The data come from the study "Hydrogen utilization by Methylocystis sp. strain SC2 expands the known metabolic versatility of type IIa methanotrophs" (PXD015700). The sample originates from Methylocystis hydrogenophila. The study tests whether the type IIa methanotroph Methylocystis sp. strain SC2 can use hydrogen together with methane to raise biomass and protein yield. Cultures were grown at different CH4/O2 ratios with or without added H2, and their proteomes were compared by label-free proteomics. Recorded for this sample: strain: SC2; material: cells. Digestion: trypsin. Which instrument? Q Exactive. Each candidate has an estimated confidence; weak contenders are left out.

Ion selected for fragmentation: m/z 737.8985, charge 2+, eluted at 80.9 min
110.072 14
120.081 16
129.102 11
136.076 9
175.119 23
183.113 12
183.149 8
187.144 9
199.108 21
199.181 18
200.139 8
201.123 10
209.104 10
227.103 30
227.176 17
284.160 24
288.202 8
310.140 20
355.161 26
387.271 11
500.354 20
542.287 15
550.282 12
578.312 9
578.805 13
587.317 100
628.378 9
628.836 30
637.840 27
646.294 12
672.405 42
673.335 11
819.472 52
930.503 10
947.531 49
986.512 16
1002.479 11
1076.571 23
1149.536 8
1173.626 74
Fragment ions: [(175.119, "y1 +R"), (288.202, "y2 +I"), (387.271, "y3 +V"), (500.354, "y4 +I"), (672.405, "y6 +GD"), (819.472, "y7 +F"), (947.531, "y8 +Q"), (1076.571, "y9 +E"), (1173.626, "y10 +P"), (587.317, "y10^2"), (637.840, "y11^2 +T"), (201.123, "b2 +LS"), (930.503, "y8-NH3"), (578.312, "y10-H2O^2"), (578.805, "y10-NH3^2"), (628.836, "y11-H2O^2"), (183.113, "b2-H2O"), (284.160, "b3-H2O"), (199.108, "TP internal"), (227.103, "PE internal"), (355.161, "PEQ internal"), (120.081, "F immonium")]
Top candidate: LSTPEQFGDIVIR
Probability correct: 0.99
Modified residues: none
Elemental formula: C66H107N17O21
Explained intensity: 74%
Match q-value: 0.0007
Observed mass: 1473.782 Da
Residues the ladder does not order: L1-S2, G8-D9